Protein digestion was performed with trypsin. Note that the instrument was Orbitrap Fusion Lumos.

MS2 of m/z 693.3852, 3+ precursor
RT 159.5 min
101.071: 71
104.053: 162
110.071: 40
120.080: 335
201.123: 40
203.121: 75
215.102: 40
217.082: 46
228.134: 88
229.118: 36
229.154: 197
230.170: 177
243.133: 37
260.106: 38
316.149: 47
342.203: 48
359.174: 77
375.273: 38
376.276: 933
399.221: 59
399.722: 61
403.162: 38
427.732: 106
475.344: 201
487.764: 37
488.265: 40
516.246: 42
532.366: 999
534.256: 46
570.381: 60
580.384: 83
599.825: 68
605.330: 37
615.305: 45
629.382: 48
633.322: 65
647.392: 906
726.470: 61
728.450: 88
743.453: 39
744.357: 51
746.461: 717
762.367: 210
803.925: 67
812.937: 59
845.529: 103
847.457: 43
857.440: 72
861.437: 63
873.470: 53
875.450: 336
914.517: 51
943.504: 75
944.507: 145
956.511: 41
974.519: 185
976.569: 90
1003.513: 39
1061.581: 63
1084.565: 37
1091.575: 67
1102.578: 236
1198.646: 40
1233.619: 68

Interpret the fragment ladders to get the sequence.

The precursor at m/z 693.3852 with charge 3+ has a neutral mass of 2077.134 Da.

y series | from C-terminus | start H2O + H+ (19.018):
y1 376.276: +357.258 = K(+229.16)
y2 475.344: +99.068 = V
y3 532.366: +57.022 = G
y4 647.392: +115.026 = D
y5 746.461: +99.069 = V
y6 845.529: +99.068 = V
y7 976.569: +131.040 = M
Beyond the last y ion, up to the whole peptide (MH+): 1101.57 = a gap, left open

b ions in order from the N-terminus, measured from a proton (1.007):
b 534.256: +533.249 = a gap, left open
b 633.322: +99.066 = V
b 762.367: +129.045 = E
b 875.450: +113.083 = L/I
b 974.519: +99.069 = V
b 1102.578: +128.059 = Q
b 1233.619: +131.041 = M

Result: <gap 533.249>VELVQMVVDGVK[TMT6plex], incomplete where a mass is shown. L is written for L/I.

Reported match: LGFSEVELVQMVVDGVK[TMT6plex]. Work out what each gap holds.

Gap 533.249 -> LGFSE (533.249)
Whole peptide: calculated 2077.133 Da, measured 2077.134.

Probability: 99%
Ion assignments: [(101.07, "Q immonium"), (104.05, "M immonium"), (120.08, "F immonium"), (201.12, "EV-CO internal"), (215.10, "VD internal"), (217.08, "SE internal"), (228.13, "VQ internal"), (229.12, "EV internal"), (230.17, "whole tag"), (243.13, "EL internal"), (260.11, "QM internal"), (316.15, "SEV internal"), (342.20, "VEL internal"), (359.17, "VQM internal"), (376.28, "y1+"), (475.34, "y2+"), (516.25, "b5-H2O+"), (532.37, "y3+"), (534.26, "b5+"), (605.33, "a6+"), (629.38, "y4-H2O+"), (633.32, "b6+"), (647.39, "y4+"), (728.45, "y5-H2O+"), (744.36, "b7-H2O+"), (746.46, "y5+"), (762.37, "b7+"), (845.53, "y6+"), (847.46, "a8+"), (857.44, "b8-H2O+"), (875.45, "b8+"), (956.51, "b9-H2O+"), (974.52, "b9+"), (976.57, "y7+"), (1084.57, "b10-H2O+"), (1102.58, "b10+"), (1233.62, "b11+")]